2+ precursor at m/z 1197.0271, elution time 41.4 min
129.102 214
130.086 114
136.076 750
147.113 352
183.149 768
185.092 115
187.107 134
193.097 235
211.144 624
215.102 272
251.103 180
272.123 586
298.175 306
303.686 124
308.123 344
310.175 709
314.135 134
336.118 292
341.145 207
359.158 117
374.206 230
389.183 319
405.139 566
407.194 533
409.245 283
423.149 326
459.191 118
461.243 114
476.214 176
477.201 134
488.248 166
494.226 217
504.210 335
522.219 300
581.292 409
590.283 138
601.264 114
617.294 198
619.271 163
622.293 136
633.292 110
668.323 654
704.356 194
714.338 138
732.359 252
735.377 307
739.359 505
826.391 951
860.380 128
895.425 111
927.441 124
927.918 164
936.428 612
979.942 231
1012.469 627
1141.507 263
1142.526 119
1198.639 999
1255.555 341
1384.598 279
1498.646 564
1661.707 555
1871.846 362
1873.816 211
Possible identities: {"VDGYSPIYNENEWSASGDVYK": "99%"}
PTMs: none | Theoretical neutral mass: 2392.0495 Da | Mass error: -4.1 ppm | Bonds covered: 18 of 20 | Measured neutral mass: 2392.040 Da | Specificity: one end was not made by the enzyme
Ions assigned:
* 147.113 = y1
* 310.175 = y2
* 409.245 = y3
* 581.292 = y5
* 668.323 = y6
* 739.359 = y7
* 826.391 = y8
* 1012.469 = y9
* 1141.507 = y10
* 1255.555 = y11
* 1384.598 = y12
* 1498.646 = y13
* 1661.707 = y14
* 1871.846 = y16
* 936.428 = y16^2
* 979.942 = y17^2
* 215.102 = b2
* 272.123 = b3
* 522.219 = b5
* 619.271 = b6
* 732.359 = b7
* 895.425 = b8
* 129.102 = y1-18
* 130.086 = y1-17
* 927.918 = y16-17^2
* 504.210 = b5-18
* 601.264 = b6-18
* 714.338 = b7-18
* 187.107 = a2
* 494.226 = a5
* 704.356 = a7
* 183.149 = int PI-28
* 185.092 = int SP
* 211.144 = int PI
* 251.103 = int YS
* 298.175 = int SPI
* 308.123 = int GYS
* 336.118 = int DGY
* 359.158 = int SGDV
* 374.206 = int PIY
* 423.149 = int DGYS
* 488.248 = int PIYN
* 617.294 = int PIYNE
* 136.076 = immonium Y

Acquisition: Sample origin: Arabidopsis thaliana. Sample details: material: anthers; time: flower stage 12-15; genotype: QQS overexpression (35S:QQS-Flag); extract: anti-FLAG immunoprecipitation. The digestion used trypsin. The instrument was LTQ, and the fragmentation method was HCD.